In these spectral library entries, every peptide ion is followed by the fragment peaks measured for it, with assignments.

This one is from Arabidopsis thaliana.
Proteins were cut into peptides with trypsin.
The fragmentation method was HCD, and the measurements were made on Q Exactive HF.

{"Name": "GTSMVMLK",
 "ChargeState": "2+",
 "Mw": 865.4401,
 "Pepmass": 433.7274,
 "data": [[141.066,405,"b2-H2O"],[141.102,92],[143.081,414],[143.118,215],[147.113,922,"y1"],[150.065,72],[155.070,42],[155.081,42],[155.117,82],[157.133,91],[158.092,212],[159.076,406,"b2"],[159.091,111],[161.092,72],[167.093,510],[169.098,129],[170.060,70],[171.076,70],[171.113,42],[173.128,73],[175.119,531],[176.019,76],[181.049,369],[181.096,69],[183.076,70],[183.112,98],[183.149,75],[185.165,66],[186.123,111],[191.084,324],[197.128,66],[199.071,41],[199.180,67],[200.102,40],[201.123,111],[203.121,283],[204.135,241],[207.112,68],[209.105,59],[210.087,117],[212.103,67],[215.139,123],[217.137,211],[219.080,529],[221.104,153],[223.060,408],[226.118,91],[228.099,246,"b3-H2O"],[231.116,484],[233.164,138],[234.144,105],[238.130,347],[240.134,73],[242.186,132,"y2-H2O"],[244.166,92],[245.131,74],[249.098,79],[249.160,92],[260.197,708,"y2"],[266.124,180],[273.126,102],[283.140,72],[288.204,68],[294.182,41],[299.172,40],[300.139,82,"internal-SMV-H2O"],[305.159,42],[318.148,954,"internal-SMV"],[333.193,41],[335.175,95],[341.128,40],[362.160,128,"internal-MVM"],[374.199,73],[377.194,86],[387.206,325],[391.237,799,"y3"],[431.178,62],[449.189,303,"internal-SMVM"],[456.791,125],[458.209,93,"b5-H2O"],[468.292,86],[480.257,302],[490.307,806,"y4"],[521.312,163],[529.315,40],[553.319,41],[562.277,65],[589.349,108],[603.362,820],[604.332,83],[621.347,396,"y5"],[626.368,195],[639.422,42],[674.400,259],[681.358,87],[690.368,74,"y6-H2O"],[695.359,92],[708.379,1000,"y6"],[723.417,41],[734.344,201]]}
Probability: 99%

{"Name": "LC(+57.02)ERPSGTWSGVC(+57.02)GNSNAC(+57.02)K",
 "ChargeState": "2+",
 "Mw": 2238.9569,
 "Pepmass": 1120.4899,
 "data": [[147.110,49],[149.302,56],[200.135,25],[207.065,29],[232.075,29,"internal-AC(+57.02)"],[274.122,41,"b2"],[289.133,44,"y2-H2O"],[290.113,25],[307.144,378,"y2"],[332.102,27,"internal-C(+57.02)GN"],[378.180,256,"y3"],[475.195,40,"y4-NH3"],[492.223,110,"y4"],[546.230,46],[559.267,214,"b4"],[562.231,31,"y5-NH3"],[579.256,162,"y5"],[587.189,37],[604.214,41],[691.355,24],[693.298,63,"y6"],[715.399,25],[733.291,42,"y7-NH3"],[735.321,61],[743.356,47,"b6"],[750.319,165,"y7"],[784.901,162],[798.862,27],[800.374,44,"b7"],[873.423,29,"a8"],[874.878,37,"b16^2"],[875.395,27],[893.324,78,"y8-NH3"],[898.385,94],[901.420,97,"b8"],[902.409,48],[910.350,290,"y8"],[910.888,25,"y17-NH3^2"],[919.403,86,"y17^2"],[923.389,26,"b17-NH3^2"],[935.539,28],[948.422,52],[956.935,151],[958.415,26,"b18-H2O^2"],[958.909,44,"b18-NH3^2"],[967.417,106,"b18^2"],[983.931,46,"y18^2"],[984.419,40],[1009.420,41,"y9"],[1011.467,109],[1013.493,27],[1037.541,32],[1038.915,27,"b19-NH3^2"],[1047.432,39,"b19^2"],[1049.407,24,"y10-NH3"],[1059.506,61,"a9"],[1063.945,56,"y19^2"],[1066.448,151,"y10"],[1067.434,40],[1074.983,135],[1087.499,177,"b9"],[1098.474,38],[1102.482,40],[1102.972,78],[1111.482,232,"precursor-H2O^2"],[1111.976,617,"precursor-NH3^2"],[1114.234,29],[1124.550,60],[1146.537,37,"a10"],[1153.473,125,"y11"],[1174.532,159,"b10"],[1178.703,65],[1231.552,83,"b11"],[1253.592,34],[1299.684,30],[1302.626,183,"a12"],[1330.620,393,"b12"],[1339.551,60,"y12"],[1343.703,1000],[1367.639,113],[1399.639,40],[1462.658,49,"a13"],[1490.652,175,"b13"],[1497.624,32,"y14"],[1518.665,26],[1547.674,83,"b14"],[1564.693,24],[1568.794,137],[1633.721,35,"a15"],[1661.719,150,"b15"],[1664.685,30,"y16-NH3"],[1681.707,121,"y16"],[1720.764,41,"a16"],[1748.749,84,"b16"],[1834.789,33,"a17"],[1862.794,133,"b17"],[1864.757,26],[1905.835,102,"a18"],[1933.836,146,"b18"],[2093.855,26,"b19"]]}
Probability: 99%

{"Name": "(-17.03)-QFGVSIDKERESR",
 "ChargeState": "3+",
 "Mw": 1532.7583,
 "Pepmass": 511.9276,
 "data": [[143.118,46],[147.113,36],[157.099,17],[158.094,16,"y1-NH3"],[159.092,43],[164.118,31],[167.095,13],[171.113,32],[173.094,12],[173.129,60,"internal-SI-CO"],[175.119,93,"y1"],[181.111,13],[183.113,17,"internal-SI-H2O"],[185.094,13],[186.093,12],[189.087,22],[199.108,20],[201.087,32],[201.123,25,"internal-SI"],[209.104,24],[213.087,23],[215.139,20],[217.137,24],[225.100,23],[226.121,33],[228.098,14],[230.116,12],[231.113,142,"a2"],[241.084,12],[244.129,24,"internal-DK"],[244.168,13],[246.111,13],[259.108,97,"b2"],[262.151,104,"y2"],[274.151,15,"y4^2"],[275.125,15],[285.087,27],[288.135,15,"a3"],[288.203,14],[302.112,14],[335.711,49],[338.675,12,"y5^2"],[361.209,57],[373.863,50],[387.203,94,"a4"],[394.210,13,"y6-NH3^2"],[402.720,219,"y6^2"],[406.885,15,"y10^3"],[411.226,13],[415.195,15,"b4"],[425.893,26,"y11^3"],[429.739,52],[451.722,24,"y7-NH3^2"],[458.252,14],[460.233,138,"y7^2"],[484.222,13,"b5-H2O"],[494.217,14],[496.289,29],[502.227,19,"b5"],[505.923,21,"precursor-H2O^3"],[508.265,15,"y8-NH3^2"],[516.775,139,"y8^2"],[530.270,15,"y4-NH3"],[537.319,14],[542.770,14],[543.282,17],[547.294,18,"y4"],[551.286,58,"y9-H2O^2"],[551.780,80,"y9-NH3^2"],[560.292,1000,"y9^2"],[580.288,25],[584.352,160],[585.368,31],[590.978,44],[594.287,13],[601.306,15],[609.826,67,"y10^2"],[620.815,12],[629.326,15,"y11-H2O^2"],[629.825,30,"y11-NH3^2"],[638.336,247,"y11^2"],[644.351,20],[659.307,14,"y5-NH3"],[670.414,43],[701.379,12],[721.412,77],[723.397,12],[726.325,29],[795.425,18],[825.391,38],[830.446,14,"a8"],[858.438,44,"b8"],[902.433,24,"y7-NH3"],[913.453,68],[926.445,32],[927.460,31],[945.452,13],[963.464,13],[1042.496,21],[1050.516,23]]}
Probability: 99%